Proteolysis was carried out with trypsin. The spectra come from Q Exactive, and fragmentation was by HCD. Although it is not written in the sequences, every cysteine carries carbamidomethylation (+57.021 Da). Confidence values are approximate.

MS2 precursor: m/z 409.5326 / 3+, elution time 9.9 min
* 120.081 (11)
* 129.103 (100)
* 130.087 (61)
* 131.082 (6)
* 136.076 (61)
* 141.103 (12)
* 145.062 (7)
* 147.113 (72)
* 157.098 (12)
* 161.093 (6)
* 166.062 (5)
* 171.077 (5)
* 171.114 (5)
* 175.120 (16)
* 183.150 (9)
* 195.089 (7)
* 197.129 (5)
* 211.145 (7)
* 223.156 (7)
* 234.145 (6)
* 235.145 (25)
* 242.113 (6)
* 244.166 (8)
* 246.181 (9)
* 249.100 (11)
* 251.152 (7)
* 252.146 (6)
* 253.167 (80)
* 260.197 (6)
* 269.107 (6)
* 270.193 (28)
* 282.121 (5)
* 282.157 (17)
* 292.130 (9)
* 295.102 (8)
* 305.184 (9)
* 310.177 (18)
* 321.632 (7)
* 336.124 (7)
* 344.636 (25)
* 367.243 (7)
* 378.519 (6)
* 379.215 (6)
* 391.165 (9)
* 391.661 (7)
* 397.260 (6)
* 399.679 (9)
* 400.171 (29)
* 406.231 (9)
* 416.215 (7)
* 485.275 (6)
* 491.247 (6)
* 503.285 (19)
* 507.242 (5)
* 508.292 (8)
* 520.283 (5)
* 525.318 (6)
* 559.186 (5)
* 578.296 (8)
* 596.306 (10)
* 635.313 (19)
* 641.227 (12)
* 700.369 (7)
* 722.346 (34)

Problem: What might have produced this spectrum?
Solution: GSTSGHYQYVK
Probability correct: 0.98

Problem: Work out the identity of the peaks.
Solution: 129.103: y1-H2O; 130.087: y1-NH3; 136.076: immonium Y; 145.062: b2; 147.113: y1; 246.181: y2; 282.121: internal SGH; 491.247: y8^2; 520.283: y4-NH3; 700.369: y5